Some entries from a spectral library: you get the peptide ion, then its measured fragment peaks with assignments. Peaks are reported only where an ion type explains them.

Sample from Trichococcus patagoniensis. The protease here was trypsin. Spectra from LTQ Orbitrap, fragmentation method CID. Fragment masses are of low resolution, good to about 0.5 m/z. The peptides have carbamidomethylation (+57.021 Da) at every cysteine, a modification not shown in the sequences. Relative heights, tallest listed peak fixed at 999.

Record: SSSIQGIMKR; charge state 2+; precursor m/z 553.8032
{175.1, 284} b2 or y1
{262.1, 146} b3
{423.2, 371} y7^2+
{434.3, 175} y3
{466.9, 345} y8^2+ or b9^2+
{544.9, 999} prec-18^2+
{604.3, 411} y5
{732.4, 462} y6
{733.6, 137} y6 isotope
{845.3, 199} y7
Probability correct: 99%

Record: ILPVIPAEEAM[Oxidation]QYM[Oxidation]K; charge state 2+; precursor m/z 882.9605
{508.1, 28} a5
{536.1, 140} b5
{537.1, 29} b5 isotope
{732.3, 32} y5
{769.7, 738} y13^2+
{833.4, 25} b8
{1132.2, 50} y9
{1229.2, 999} y10
{1230.2, 287} y10 isotope
{1342.5, 55} y11
{1343.5, 16} y11 isotope
Probability correct: 90%

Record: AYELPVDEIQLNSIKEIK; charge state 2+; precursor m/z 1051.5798
{717.2, 101} y6
{813.3, 566} y14^2+
{831.3, 213} y7
{870.5, 396} y15^2+
{917.1, 91} b8
{934.3, 134} y16^2+
{944.4, 137} y8
{978.5, 65} b17^2+
{1030.2, 148} b9
{1072.4, 249} y9
{1073.4, 91} y9 isotope
{1158.2, 96} b10
{1185.5, 175} y10
{1186.6, 86} y10 isotope
{1271.6, 149} b11
{1314.6, 288} y11
{1315.5, 172} y11 isotope
{1429.6, 190} y12
{1430.5, 123} y12 isotope
{1528.7, 67} y13
{1529.6, 79} y13 isotope
{1585.4, 88} b14
{1607.7, 87} y14-18
{1625.8, 999} y14
{1626.7, 732} y14 isotope
{1842.6, 168} b16
{1843.8, 97} b16 isotope
Probability correct: 99%